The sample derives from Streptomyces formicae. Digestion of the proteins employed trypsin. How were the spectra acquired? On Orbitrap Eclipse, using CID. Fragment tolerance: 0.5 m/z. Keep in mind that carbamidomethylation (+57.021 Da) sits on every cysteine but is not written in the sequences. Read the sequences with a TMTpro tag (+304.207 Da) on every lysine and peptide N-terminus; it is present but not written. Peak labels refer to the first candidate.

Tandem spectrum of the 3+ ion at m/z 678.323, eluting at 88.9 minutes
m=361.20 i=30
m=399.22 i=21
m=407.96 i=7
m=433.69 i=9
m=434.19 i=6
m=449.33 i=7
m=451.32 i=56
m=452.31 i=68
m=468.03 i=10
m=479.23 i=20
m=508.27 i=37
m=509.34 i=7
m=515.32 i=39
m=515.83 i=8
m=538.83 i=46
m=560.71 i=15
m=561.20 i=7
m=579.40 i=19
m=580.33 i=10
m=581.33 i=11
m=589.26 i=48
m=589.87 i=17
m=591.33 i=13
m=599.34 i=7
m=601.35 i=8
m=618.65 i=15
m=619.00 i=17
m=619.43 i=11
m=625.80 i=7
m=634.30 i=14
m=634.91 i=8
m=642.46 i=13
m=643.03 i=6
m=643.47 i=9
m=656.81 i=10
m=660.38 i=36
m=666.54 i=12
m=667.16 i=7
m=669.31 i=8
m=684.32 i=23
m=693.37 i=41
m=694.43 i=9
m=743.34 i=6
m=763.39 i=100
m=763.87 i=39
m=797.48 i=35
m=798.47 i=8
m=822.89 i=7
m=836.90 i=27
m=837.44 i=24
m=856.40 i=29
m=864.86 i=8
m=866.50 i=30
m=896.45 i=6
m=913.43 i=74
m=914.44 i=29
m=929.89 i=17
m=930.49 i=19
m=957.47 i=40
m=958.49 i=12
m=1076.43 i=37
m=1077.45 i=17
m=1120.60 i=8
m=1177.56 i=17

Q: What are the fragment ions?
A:
y2+ +WR: 361.20
y3+ +F: 508.27
y4+ +A: 579.40
y5+ +N: 693.37
y6+ +Y: 856.40
y7+ +G: 913.43
y8+ +Y: 1076.43
y8++: 538.83
y9++ +C: 619.00
b3+ +YTD: 684.32
b4+ +L: 797.48
b5+ +C: 957.47
b6+ +Y: 1120.60
b6++: 560.71
b7+ +G: 1177.56
b7++: 589.26
b10++ +YNA: 763.39
b11++ +F: 836.90
b12++ +W: 929.89
y7-NH3+: 896.45
y3+ iso1: 509.34
y5+ iso1: 694.43
b4+ iso1: 798.47
y7+ iso1: 914.44
b5+ iso1: 958.49
y8+ iso1: 1077.45

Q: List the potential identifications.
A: YTDLCYGYNAFWR (0.99)

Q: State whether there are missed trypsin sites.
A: No missed cleavages.